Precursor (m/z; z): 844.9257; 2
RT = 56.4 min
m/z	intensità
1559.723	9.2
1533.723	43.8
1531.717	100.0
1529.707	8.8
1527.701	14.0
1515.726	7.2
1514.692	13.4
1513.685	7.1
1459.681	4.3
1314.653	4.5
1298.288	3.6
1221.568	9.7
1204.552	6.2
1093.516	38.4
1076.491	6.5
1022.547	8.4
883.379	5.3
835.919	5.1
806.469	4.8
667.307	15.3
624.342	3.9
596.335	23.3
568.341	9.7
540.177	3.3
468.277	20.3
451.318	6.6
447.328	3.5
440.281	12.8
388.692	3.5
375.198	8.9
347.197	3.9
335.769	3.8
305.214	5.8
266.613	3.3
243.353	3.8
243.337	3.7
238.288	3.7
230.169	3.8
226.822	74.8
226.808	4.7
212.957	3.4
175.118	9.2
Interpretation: (+304.21)-YQPLSEYEAQ(+0.98)R
Posterior probability: 98%
Mods: a TMTpro tag on the N-terminus and deamidation on Q10 | Theoretical neutral mass: 1687.8378 Da | Error: -0.6 ppm | Explained intensity: 36% | Backbone bonds with an ion: 6 of 10 | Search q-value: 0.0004 | Residues the ladder does not order: P3-L4, S5-E6, Y7-E8, A9-Q10
Peak labels:
175.118  y1
305.214  intact tag
375.198  y3
440.281  a1
468.277  b1
568.341  a2
596.335  b2
667.307  y5
806.469  b4
835.919  prec-18^2+
883.379  y7
1022.547  b6
1076.491  y9-17
1093.516  y9
1204.552  y10-17
1221.568  y10
1314.653  b8

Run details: The digesting enzyme was trypsin. Instrument of acquisition: Orbitrap Fusion Lumos.